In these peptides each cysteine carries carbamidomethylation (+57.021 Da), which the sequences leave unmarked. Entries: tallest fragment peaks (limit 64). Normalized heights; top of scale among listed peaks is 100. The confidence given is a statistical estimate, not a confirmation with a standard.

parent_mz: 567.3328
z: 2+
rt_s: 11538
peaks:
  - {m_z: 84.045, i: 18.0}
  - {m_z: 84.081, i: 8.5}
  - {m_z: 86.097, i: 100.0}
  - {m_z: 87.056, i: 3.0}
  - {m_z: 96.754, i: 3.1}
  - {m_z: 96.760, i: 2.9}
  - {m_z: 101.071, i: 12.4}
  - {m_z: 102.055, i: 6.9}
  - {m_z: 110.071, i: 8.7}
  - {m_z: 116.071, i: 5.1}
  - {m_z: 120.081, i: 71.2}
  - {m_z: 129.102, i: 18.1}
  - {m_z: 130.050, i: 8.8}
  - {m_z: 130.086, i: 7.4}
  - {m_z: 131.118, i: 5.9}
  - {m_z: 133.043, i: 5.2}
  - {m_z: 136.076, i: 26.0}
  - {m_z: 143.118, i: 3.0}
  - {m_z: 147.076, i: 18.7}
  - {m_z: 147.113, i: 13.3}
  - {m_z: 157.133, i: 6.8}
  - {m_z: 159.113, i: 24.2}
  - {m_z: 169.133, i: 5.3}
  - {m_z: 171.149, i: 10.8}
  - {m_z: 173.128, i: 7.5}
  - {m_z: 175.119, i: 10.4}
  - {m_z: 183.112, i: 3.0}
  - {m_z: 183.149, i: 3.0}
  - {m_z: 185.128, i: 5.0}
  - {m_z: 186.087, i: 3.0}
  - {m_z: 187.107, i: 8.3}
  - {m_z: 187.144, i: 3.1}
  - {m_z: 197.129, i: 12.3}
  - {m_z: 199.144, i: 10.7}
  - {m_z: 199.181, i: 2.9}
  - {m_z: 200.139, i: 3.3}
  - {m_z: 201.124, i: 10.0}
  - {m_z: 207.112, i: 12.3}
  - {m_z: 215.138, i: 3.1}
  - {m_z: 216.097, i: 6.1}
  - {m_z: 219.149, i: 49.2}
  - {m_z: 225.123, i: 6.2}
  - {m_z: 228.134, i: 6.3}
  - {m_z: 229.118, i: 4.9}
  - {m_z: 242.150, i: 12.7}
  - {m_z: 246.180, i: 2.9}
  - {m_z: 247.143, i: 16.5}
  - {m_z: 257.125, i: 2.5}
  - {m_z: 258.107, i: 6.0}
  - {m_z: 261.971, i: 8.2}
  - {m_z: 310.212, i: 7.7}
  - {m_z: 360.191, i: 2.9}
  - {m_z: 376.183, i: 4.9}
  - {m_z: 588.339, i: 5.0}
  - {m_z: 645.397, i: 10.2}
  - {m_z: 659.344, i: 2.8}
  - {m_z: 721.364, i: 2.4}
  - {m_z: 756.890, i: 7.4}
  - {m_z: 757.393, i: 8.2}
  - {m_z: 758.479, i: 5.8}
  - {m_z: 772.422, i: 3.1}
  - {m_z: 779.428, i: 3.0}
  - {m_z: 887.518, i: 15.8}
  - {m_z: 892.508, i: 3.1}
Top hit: FVELSQALVK
Reliability: 0.99
Also possible: n/a
Modified residues: none
Calculated mass: 1132.6492 Da
Precursor mass error: +1.6 ppm
Share of listed intensity explained: 59%
Bonds covered: 5 of 9
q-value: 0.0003
Protein match: Neutral ceramidase (TRIADDRAFT_29967, B3S6S5)
Position in protein: 577-586
Measured neutral mass: 1132.651 Da
Marked peaks: 86.097 (L/I immonium), 120.081 (F immonium), 219.149 (a2), 129.102 (y1-H2O), 84.045 (E-H2O immonium), 247.143 (b2), 887.518 (y8), 147.113 (y1), 101.071 (Q immonium), 645.397 (y6), 201.124 (LS internal), 84.081 (K-NH3 immonium), 757.393 (b7-H2O), 173.128 (LS-CO internal), 130.086 (y1-NH3), 102.055 (E immonium), 157.133 (AL-CO internal), 216.097 (SQ internal), 758.479 (y7), 185.128 (AL internal), 229.118 (VE internal), 376.183 (b3), 183.112 (LS-H2O internal), 246.180 (y2)

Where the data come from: Taxonomy: Trichoplax sp. H2. Conditions of this sample: material: whole animals. The peptides result from digestion with trypsin. The peptide ions were fragmented by HCD; the mass spectrometer was Q Exactive.